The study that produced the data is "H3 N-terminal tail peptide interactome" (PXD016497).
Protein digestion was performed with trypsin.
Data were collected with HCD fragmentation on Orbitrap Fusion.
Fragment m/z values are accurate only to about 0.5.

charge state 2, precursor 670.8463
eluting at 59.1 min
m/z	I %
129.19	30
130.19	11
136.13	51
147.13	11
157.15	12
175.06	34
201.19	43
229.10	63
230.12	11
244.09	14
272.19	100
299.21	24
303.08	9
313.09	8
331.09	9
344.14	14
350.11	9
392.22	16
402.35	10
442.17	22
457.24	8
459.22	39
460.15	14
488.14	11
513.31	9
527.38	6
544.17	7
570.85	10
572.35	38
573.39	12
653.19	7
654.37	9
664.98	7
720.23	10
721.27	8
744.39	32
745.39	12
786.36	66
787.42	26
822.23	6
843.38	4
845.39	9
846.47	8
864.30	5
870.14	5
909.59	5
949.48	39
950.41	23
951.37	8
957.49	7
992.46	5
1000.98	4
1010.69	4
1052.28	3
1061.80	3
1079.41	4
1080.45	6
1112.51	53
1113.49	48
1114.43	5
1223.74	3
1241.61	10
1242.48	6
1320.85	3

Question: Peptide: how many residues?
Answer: 11 residues.

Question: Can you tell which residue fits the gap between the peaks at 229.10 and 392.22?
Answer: Subtraction gives 163.12, which matches the residue mass of tyrosine (Y) (163.06).

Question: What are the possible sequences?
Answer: VEYYDVLGVQR 99%

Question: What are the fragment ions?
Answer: immonium Y 136.13, y1-H2O 157.15, y1 175.06, a2 201.19, b2 229.10, y2 303.08, b3 392.22, y3 402.35, y4-NH3 442.17, y4 459.22, y4 iso1 460.15, y5 572.35, y5 iso1 573.39, b5-NH3 653.19, y6-NH3 654.37, y7 786.36, y7 iso1 787.42, b7-H2O 864.30, y8 949.48, y8 iso1 950.41, y9 1112.51, y10 1241.61, y10 iso1 1242.48

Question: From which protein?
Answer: DnaJ homolog subfamily B member 6-B (dnajb6-b, Q5XGU5), residues 2 to 12 (shared; other genes: 1).